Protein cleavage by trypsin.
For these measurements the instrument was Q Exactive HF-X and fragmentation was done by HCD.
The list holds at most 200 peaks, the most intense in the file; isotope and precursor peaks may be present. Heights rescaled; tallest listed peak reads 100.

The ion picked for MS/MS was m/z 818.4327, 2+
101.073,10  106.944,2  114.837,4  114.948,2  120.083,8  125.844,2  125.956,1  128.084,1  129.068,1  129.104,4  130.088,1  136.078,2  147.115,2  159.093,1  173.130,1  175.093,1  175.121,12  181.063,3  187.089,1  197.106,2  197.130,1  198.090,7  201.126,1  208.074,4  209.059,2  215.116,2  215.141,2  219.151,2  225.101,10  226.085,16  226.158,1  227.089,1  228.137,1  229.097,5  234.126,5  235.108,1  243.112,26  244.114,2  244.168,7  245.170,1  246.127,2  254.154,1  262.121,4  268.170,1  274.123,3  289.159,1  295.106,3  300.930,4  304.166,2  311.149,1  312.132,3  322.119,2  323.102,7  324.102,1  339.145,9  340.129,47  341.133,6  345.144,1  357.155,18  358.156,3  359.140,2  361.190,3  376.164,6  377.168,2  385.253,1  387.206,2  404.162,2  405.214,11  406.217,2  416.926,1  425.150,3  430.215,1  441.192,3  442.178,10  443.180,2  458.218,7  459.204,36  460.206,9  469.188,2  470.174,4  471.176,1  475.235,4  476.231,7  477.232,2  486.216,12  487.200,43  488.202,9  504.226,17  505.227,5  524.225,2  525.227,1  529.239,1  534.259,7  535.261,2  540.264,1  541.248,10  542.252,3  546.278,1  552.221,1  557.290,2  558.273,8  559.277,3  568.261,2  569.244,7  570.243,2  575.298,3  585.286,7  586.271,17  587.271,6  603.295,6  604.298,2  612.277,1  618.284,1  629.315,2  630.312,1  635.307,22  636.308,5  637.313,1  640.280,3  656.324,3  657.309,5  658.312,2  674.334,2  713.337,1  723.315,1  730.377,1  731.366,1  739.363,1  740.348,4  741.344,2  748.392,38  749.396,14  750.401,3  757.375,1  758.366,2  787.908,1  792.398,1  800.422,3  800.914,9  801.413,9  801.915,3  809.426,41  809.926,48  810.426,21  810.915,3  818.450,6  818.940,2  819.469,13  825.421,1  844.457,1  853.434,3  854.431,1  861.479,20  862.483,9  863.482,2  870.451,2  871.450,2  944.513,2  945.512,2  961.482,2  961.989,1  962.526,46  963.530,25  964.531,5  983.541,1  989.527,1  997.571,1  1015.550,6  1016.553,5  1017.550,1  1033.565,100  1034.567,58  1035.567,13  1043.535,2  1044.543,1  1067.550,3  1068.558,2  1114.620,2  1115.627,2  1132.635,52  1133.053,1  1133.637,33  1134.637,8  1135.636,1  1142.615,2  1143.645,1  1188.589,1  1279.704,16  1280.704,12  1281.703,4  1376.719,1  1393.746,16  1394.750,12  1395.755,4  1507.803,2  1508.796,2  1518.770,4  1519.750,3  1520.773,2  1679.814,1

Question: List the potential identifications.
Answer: QNNFVATILTETER 0.99

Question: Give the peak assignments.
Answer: 101.073 -> a1, 120.083 -> immonium F, 175.121 -> y1, 197.130 -> int. TI-H2O, 215.116 -> a2, 215.141 -> int. TI, 225.101 -> b2-H2O, 226.085 -> b2-NH3, 227.089 -> b2-NH3 iso1, 229.097 -> int. NN, 234.126 -> int. NF-CO, 243.112 -> b2, 244.114 -> b2 iso1, 262.121 -> int. NF, 304.166 -> y2, 339.145 -> b3-H2O, 340.129 -> b3-NH3, 341.133 -> b3-NH3 iso1, 357.155 -> b3, 358.156 -> b3 iso1, 361.190 -> int. NFV, 376.164 -> int. NNF, 377.168 -> int. NNF iso1, 387.206 -> y3-H2O, 405.214 -> y3, 406.217 -> y3 iso1, 475.235 -> int. NNFV, 476.231 -> a4, 477.232 -> a4 iso1, 486.216 -> b4-H2O, 487.200 -> b4-NH3, 488.202 -> b4-NH3 iso1, 504.226 -> b4, 505.227 -> b4 iso1, 534.259 -> y4, 535.261 -> y4 iso1, 575.298 -> a5, 585.286 -> b5-H2O, 586.271 -> b5-NH3, 587.271 -> b5-NH3 iso1, 603.295 -> b5, 604.298 -> b5 iso1, 618.284 -> y5-NH3, 635.307 -> y5, 636.308 -> y5 iso1, 637.313 -> y5 iso2, 656.324 -> b6-H2O, 657.309 -> b6-NH3, 658.312 -> b6-NH3 iso1, 674.334 -> b6, 730.377 -> y6-H2O, 731.366 -> y6-NH3, 748.392 -> y6, 749.396 -> y6 iso1, 750.401 -> y6 iso2, 757.375 -> b7-H2O, 809.426 -> precursor-H2O(2+), 809.926 -> precursor-H2O(2+) iso1, 810.426 -> precursor-H2O(2+) iso2, 844.457 -> y7-NH3, 861.479 -> y7, 862.483 -> y7 iso1, 863.482 -> y7 iso2, 870.451 -> b8-H2O, 871.450 -> b8-NH3, 944.513 -> y8-H2O, 945.512 -> y8-H2O iso1, 962.526 -> y8, 963.530 -> y8 iso1, 964.531 -> y8 iso2, 983.541 -> b9-H2O, 1015.550 -> y9-H2O, 1016.553 -> y9-H2O iso1, 1017.550 -> y9-H2O iso2, 1033.565 -> y9, 1034.567 -> y9 iso1, 1035.567 -> y9 iso2, 1114.620 -> y10-H2O, 1115.627 -> y10-H2O iso1, 1132.635 -> y10, 1133.637 -> y10 iso1, 1134.637 -> y10 iso2, 1135.636 -> y10 iso3, 1279.704 -> y11, 1280.704 -> y11 iso1, 1281.703 -> y11 iso2, 1376.719 -> y12-NH3, 1393.746 -> y12, 1394.750 -> y12 iso1, 1395.755 -> y12 iso2, 1507.803 -> y13, 1508.796 -> y13 iso1

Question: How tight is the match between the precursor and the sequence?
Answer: +14.9 ppm, based on a calculated m/z of 818.4205.